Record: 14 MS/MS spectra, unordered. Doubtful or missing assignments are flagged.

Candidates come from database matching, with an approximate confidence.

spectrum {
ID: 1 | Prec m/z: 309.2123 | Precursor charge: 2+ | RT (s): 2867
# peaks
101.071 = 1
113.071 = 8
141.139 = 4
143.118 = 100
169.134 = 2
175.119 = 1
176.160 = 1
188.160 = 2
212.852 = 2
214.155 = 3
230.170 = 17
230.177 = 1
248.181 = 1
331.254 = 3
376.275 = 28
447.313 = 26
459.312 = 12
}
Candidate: no reliable match

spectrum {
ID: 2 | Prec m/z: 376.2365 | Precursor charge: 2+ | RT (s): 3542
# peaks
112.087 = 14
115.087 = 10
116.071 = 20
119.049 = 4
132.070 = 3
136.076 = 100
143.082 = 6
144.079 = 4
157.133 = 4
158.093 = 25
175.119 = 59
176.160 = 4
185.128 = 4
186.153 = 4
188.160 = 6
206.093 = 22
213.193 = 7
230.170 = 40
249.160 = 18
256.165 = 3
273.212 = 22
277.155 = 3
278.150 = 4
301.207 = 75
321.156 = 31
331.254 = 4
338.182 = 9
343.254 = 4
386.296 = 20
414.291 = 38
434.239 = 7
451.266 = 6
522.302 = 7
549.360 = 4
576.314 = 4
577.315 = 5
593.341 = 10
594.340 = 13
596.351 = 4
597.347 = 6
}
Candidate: not identified

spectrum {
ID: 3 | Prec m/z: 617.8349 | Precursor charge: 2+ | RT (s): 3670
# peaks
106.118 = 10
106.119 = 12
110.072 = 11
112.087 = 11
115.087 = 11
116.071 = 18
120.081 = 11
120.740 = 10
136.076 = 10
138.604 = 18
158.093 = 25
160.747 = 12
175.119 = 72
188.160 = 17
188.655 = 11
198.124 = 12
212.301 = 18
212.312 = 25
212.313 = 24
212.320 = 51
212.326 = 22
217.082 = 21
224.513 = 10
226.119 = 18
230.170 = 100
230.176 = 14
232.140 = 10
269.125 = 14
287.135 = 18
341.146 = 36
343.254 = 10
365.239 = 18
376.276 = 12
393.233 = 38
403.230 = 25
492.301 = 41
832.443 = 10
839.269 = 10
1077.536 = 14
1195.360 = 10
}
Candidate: [TMT6plex]-YVPQDVER
P(correct): 0.40
Lower-ranked matches: none in contention
Assignments: 112.087 (Imm-R-NH3) | 136.076 (Imm-Y) | 158.093 (y1-NH3) | 175.119 (y1) | 230.170 (whole tag) | 287.135 (y2-NH3) | 341.146 (PQD internal) | 365.239 (a1) | 393.233 (b1) | 403.230 (y3) | 492.301 (b2) | 832.443 (b5)

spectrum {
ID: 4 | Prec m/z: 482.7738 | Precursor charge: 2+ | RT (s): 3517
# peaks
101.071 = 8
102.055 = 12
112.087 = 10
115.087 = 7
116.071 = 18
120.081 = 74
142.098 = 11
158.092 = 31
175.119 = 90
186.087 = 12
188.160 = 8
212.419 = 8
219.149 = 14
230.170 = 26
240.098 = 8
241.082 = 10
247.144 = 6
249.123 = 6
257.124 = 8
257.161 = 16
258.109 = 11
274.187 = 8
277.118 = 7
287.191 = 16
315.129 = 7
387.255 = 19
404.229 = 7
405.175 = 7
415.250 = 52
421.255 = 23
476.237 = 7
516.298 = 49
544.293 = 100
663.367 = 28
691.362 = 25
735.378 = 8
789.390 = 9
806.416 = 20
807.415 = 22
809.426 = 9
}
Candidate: [TMT6plex]-GEAGFVR
P(correct): 0.50
Lower-ranked matches: none in contention
Assignments: 102.055 (Imm-E) | 112.087 (Imm-R-NH3) | 120.081 (Imm-F) | 158.092 (y1-NH3) | 175.119 (y1) | 219.149 (FV-CO internal) | 230.170 (whole tag) | 240.098 (EAG-H2O internal) | 247.144 (FV internal) | 257.161 (y2-NH3) | 258.109 (EAG internal) | 274.187 (y2) | 287.191 (b1) | 404.229 (y3-NH3) | 405.175 (EAGF internal) | 421.255 (y3) | 516.298 (a4) | 544.293 (b4) | 663.367 (a5) | 691.362 (b5)

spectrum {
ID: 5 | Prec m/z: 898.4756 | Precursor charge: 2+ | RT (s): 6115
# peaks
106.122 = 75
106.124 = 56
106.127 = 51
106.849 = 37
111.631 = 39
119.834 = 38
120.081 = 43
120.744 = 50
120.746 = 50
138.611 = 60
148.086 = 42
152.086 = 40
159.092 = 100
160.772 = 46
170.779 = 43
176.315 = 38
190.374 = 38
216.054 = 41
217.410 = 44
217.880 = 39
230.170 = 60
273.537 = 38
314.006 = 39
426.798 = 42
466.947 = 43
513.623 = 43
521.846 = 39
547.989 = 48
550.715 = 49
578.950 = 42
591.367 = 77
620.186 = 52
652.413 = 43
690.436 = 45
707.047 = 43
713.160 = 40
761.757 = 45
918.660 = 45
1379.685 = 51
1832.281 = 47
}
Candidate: no confident match

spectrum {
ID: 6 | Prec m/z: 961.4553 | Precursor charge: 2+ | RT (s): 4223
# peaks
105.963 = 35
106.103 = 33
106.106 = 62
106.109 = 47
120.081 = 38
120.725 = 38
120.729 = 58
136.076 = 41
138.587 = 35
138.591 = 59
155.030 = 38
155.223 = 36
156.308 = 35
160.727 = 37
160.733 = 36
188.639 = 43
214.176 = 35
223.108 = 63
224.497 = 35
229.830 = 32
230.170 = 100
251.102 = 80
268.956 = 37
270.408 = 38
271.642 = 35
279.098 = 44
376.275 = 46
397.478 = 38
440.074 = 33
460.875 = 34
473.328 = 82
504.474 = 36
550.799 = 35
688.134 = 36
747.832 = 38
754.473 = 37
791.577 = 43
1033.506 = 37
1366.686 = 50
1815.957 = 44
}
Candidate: no reliable match

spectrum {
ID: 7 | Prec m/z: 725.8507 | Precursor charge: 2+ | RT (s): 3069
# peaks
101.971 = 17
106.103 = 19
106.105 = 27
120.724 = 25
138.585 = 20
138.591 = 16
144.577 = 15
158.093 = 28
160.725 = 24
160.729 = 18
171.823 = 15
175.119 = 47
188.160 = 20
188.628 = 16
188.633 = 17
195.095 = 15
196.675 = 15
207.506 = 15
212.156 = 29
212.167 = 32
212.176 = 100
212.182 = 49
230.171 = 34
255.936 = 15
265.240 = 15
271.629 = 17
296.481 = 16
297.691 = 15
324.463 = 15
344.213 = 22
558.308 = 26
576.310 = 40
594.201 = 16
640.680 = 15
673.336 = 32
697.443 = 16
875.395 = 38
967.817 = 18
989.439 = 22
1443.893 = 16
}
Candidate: [TMT6plex]-NVDDSDNVTSR
P(correct): 0.80
Lower-ranked matches: none in contention
Assignments: 158.093 (y1-NH3) | 175.119 (y1) | 230.171 (whole tag) | 344.213 (b1) | 558.308 (b3) | 576.310 (y5) | 673.336 (b4) | 875.395 (b6) | 989.439 (b7)

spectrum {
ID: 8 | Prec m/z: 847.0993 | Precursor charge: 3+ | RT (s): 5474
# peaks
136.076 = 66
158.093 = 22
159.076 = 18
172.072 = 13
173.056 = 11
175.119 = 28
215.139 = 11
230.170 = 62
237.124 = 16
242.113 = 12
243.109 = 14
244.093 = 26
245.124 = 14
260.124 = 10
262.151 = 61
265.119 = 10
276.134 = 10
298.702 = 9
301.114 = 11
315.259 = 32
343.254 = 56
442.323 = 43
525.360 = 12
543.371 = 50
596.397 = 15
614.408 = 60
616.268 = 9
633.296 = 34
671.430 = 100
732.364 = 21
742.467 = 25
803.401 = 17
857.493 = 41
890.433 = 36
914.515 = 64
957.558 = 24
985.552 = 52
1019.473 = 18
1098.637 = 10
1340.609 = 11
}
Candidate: unknown

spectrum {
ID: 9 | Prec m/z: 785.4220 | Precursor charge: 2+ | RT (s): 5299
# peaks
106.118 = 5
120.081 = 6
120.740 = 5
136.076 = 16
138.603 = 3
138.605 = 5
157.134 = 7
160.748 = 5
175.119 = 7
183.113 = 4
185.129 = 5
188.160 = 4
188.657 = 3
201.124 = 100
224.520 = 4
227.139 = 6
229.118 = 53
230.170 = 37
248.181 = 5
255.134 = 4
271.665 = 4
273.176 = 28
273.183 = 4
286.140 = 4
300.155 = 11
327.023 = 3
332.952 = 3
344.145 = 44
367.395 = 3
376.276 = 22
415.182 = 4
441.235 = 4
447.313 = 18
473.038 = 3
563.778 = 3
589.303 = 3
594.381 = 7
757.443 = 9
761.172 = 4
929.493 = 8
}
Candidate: no peptide assigned

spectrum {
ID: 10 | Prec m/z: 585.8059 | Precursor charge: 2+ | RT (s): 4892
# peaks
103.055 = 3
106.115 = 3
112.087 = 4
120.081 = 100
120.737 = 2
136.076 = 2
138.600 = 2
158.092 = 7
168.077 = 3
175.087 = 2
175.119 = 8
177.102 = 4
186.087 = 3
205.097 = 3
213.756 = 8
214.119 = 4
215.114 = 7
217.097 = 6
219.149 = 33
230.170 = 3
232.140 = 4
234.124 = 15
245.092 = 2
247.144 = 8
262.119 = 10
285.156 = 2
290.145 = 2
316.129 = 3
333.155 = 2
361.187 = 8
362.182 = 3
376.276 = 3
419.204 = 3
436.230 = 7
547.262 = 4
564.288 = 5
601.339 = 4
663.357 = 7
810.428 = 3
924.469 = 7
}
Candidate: not identified

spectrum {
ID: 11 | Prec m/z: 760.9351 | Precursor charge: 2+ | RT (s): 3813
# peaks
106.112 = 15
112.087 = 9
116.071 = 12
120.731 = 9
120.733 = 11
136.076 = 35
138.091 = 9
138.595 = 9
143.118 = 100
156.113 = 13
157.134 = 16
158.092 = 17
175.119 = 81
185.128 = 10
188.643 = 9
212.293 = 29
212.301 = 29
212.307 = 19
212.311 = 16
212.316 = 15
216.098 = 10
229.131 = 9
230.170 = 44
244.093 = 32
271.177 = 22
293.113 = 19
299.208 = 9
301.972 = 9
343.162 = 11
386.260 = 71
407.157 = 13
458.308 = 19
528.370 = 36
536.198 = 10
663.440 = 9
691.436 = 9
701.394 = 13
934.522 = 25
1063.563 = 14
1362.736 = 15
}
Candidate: no reliable match

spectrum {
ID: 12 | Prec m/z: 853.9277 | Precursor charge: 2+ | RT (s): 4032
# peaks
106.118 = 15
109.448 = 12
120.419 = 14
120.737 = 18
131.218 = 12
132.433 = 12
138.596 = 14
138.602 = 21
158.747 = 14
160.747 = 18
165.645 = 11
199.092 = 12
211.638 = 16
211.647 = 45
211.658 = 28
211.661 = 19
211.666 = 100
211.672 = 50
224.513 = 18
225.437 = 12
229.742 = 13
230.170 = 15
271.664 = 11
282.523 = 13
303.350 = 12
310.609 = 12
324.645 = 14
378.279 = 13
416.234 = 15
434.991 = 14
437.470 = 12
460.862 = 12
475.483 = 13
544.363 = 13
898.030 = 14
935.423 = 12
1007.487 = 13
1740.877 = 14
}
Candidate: unknown

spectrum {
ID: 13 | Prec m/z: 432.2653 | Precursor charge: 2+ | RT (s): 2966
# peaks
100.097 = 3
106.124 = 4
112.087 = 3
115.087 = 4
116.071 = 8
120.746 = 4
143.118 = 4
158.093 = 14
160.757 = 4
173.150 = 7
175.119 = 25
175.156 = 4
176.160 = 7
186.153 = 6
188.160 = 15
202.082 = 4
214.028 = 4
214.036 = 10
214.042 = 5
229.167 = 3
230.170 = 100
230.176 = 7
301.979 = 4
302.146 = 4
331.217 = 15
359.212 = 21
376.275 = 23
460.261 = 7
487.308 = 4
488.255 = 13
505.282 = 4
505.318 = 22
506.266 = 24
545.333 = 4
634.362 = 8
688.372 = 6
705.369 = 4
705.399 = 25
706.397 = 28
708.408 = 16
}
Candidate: none found

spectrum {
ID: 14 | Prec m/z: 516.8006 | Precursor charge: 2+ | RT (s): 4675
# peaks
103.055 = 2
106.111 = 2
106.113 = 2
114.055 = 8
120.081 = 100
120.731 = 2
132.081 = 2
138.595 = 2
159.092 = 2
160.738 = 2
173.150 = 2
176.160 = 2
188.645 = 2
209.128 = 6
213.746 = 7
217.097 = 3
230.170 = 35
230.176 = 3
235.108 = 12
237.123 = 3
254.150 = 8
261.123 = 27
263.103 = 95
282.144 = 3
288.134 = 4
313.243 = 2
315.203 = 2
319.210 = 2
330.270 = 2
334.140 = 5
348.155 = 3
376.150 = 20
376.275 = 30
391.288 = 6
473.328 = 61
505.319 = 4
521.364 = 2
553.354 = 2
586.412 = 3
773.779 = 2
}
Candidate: [Acetyl]-AFDAIPK[TMT6plex]
P(correct): 0.75
Lower-ranked matches: none in contention
Assignments: 114.055 (b1) | 120.081 (Imm-F) | 230.170 (whole tag) | 235.108 (FD-CO internal) | 261.123 (b2) | 263.103 (FD internal) | 334.140 (FDA internal) | 348.155 (a3) | 376.150 (b3) | 376.275 (y1) | 473.328 (y2) | 586.412 (y3)

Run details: The sample material stems from Drosophila melanogaster. Sample details: material: whole embryos; time: 3-5 h after egg laying (post-MZT); extract: iPOND streptavidin pull-down of EdU-labelled nascent chromatin; multiplexed conditions: EdU pulse and thymidine chase replicates. Cleavage enzyme: trypsin. For these spectra the fragmentation method was HCD.